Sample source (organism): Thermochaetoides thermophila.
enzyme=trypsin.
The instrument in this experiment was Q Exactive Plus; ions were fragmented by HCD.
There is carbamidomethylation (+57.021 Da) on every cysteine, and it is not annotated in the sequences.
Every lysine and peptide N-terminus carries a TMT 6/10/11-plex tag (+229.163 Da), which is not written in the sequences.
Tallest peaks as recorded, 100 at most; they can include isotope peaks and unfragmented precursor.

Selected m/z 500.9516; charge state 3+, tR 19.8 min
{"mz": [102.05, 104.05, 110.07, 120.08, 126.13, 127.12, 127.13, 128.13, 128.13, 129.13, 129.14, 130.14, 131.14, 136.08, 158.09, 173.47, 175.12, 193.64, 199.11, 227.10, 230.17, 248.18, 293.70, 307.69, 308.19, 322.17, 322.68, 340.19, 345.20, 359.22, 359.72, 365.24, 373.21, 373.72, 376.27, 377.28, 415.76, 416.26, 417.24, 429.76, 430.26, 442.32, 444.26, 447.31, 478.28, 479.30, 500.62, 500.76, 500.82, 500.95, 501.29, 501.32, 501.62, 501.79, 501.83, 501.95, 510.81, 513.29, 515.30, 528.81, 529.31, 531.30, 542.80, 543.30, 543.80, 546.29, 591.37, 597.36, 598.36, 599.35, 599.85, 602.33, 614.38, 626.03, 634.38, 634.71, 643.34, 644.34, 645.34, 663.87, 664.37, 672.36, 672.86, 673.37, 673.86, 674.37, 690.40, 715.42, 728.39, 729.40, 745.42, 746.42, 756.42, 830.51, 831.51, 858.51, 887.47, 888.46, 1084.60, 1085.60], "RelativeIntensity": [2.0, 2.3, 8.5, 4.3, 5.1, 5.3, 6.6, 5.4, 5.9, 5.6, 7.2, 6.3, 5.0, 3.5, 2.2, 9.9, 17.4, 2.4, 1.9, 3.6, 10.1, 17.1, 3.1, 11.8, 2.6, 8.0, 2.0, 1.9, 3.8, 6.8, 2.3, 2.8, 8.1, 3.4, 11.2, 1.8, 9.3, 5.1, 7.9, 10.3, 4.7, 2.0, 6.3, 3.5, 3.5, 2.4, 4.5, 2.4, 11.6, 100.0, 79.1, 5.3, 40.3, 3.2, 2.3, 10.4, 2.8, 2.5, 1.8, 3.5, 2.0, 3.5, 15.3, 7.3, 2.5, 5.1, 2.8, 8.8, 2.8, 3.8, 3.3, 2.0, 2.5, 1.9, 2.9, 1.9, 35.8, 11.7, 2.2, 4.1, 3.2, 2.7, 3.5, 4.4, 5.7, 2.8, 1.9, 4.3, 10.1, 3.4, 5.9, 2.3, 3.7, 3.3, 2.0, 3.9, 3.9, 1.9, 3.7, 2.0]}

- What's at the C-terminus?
  The residue is arginine (R).

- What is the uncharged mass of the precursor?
  1499.833 Da; that is (m/z − 1.00728) times 3.

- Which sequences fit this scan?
  RVEMIPELER
How sure: 99%
Competing matches: none

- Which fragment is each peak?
  E immonium (102.05); M immonium (104.05); reporter ion (126.13); reporter ion (127.12); reporter ion (127.13); reporter ion (128.13); reporter ion (128.13); reporter ion (129.13); reporter ion (129.14); reporter ion (130.14); reporter ion (131.14); y1-17 (158.09); y1 (175.12); b1^2 (193.64); internal PE-28 (199.11); internal PE (227.10); cleaved tag (230.17); b3^2 (307.69); b3^2 M+1 (308.19); y5^2 (322.17); y5^2 M+1 (322.68); internal IPE (340.19); b4^2 (373.21); b4^2 M+1 (373.72); y3 (417.24); b5^2 (429.76); b5^2 M+1 (430.26); b6^2 (478.28); parent^3 (500.95); parent^3 M+1 (501.29); parent^3 M+2 (501.62); parent^3 M+3 (501.95); b7^2 (542.80); b7^2 M+1 (543.30); b7^2 M+2 (543.80); y4 (546.29); b3-17 (597.36); b3-17 M+1 (598.36); b8^2 (599.35); b8^2 M+1 (599.85); b3 (614.38); y5 (643.34); y5 M+1 (644.34); y5 M+2 (645.34); b9^2 (663.87); b9^2 M+1 (664.37); b4-17 (728.39); b4-17 M+1 (729.40); b4 (745.42); b4 M+1 (746.42); y6 (756.42); a5 (830.51); a5 M+1 (831.51); b5 (858.51); y7 (887.47); y7 M+1 (888.46); b7 (1084.60); b7 M+1 (1085.60)

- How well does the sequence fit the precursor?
  By calculation the m/z is 500.9517, which means an error of -0.2 ppm.

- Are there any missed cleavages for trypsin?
  1 left uncut: after R1.

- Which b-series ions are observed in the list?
  b1, b3, b4, b5, b6, b7, b8 and b9.

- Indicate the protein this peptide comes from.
  Probable lysine--tRNA ligase, cytoplasmic (CTHT_0044380, G0S934, Chaetomium thermophilum), residues 410 to 419.